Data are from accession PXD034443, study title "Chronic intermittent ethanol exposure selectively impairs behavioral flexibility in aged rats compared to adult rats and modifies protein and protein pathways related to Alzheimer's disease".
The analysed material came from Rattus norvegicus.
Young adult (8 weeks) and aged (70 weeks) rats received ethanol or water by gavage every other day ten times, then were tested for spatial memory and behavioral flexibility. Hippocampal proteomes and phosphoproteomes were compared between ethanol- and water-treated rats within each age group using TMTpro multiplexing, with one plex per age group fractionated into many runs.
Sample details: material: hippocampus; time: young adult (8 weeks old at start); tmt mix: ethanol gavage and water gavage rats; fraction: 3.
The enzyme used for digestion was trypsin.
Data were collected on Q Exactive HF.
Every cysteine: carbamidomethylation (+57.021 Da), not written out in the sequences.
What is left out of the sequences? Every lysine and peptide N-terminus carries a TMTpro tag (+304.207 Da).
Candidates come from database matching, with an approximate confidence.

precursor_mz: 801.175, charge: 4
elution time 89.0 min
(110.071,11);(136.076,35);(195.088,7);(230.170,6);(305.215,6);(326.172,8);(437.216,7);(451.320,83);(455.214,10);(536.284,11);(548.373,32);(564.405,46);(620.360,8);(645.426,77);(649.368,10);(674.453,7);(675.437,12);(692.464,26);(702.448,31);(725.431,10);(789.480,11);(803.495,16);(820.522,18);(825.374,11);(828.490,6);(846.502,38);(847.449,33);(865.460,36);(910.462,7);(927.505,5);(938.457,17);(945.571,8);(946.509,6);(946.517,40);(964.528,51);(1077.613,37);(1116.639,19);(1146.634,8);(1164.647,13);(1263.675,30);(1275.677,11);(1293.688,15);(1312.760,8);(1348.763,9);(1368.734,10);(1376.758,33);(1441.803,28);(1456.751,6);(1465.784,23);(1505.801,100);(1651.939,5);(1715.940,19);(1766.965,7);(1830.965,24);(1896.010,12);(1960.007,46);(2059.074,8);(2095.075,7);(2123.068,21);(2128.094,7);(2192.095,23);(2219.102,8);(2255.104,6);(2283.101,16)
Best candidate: HGLEVIYM[Oxidation]IEPIDEYCVQQLK
Estimated confidence: 0.99
Other contenders: n/a
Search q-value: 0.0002
Neutral mass: 3200.671 Da
Residues whose order the peaks leave open: H1-Y7, P11-I12
Matched peaks:
451.320,y1+
564.405,y2+
692.464,y3+
820.522,y4+
1116.639,b7+
1263.675,b8+
1376.758,b9+
1505.801,b10+
1715.940,b12+
1830.965,b13+
1960.007,b14+
2123.068,b15+
2283.101,b16+
674.453,y3-H2O+
675.437,y3-NH3+
803.495,y4-NH3+
1312.760,b9-CH4SO+
1441.803,b10-CH4SO+
1651.939,b12-CH4SO+
1766.965,b13-CH4SO+
1896.010,b14-CH4SO+
2059.074,b15-CH4SO+
2219.102,b16-CH4SO+
1348.763,a9+
2095.075,a15+
2255.104,a16+
326.172,int(PID)
455.214,int(EPID)
110.071,immonium H
136.076,immonium Y
305.215,intact tag